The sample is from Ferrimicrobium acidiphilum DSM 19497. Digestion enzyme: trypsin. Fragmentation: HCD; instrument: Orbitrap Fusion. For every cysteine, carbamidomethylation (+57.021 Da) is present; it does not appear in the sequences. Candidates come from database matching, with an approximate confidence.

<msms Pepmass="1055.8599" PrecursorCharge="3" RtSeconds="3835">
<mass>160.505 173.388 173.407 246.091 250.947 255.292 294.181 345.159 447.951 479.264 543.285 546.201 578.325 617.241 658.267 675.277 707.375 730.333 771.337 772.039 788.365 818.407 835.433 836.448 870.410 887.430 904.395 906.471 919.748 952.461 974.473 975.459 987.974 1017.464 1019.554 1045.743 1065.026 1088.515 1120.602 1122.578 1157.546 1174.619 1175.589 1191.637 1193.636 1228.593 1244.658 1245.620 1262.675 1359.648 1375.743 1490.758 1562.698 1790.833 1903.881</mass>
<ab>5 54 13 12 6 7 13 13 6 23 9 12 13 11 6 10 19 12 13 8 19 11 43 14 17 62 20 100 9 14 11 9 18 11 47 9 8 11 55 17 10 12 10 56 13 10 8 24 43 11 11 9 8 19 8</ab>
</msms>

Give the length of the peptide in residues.
It contains 31 residues.

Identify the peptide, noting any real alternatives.
MNVSN(deam)GALVSSLASDDLDLAATLAQEVNAFK
ID confidence: highly likely

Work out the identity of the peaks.
294.181: y2, 479.264: y4, 578.325: y5, 707.375: y6, 835.433: y7, 906.471: y8, 1019.554: y9, 1120.602: y10, 1191.637: y11, 1262.675: y12, 1375.743: y13, 246.091: b2, 345.159: b3, 675.277: b7, 788.365: b8, 887.430: b9, 974.473: b10, 1245.620: b13, 1562.698: b16, 1790.833: b18, 1903.881: b19, 818.407: y7-NH3, 1174.619: y11-NH3, 1244.658: y12-H2O, 952.461: y18-NH3++, 987.974: y19-NH3++, 771.337: b8-NH3, 870.410: b9-NH3, 1157.546: b12-NH3, 1228.593: b13-NH3

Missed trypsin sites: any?
Zero.

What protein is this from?
4-(Hydroxymethyl)benzenesulfonate dehydrogenase TsaD1 (tsaD1, A0A0D8FVS9), residues 422 to 452.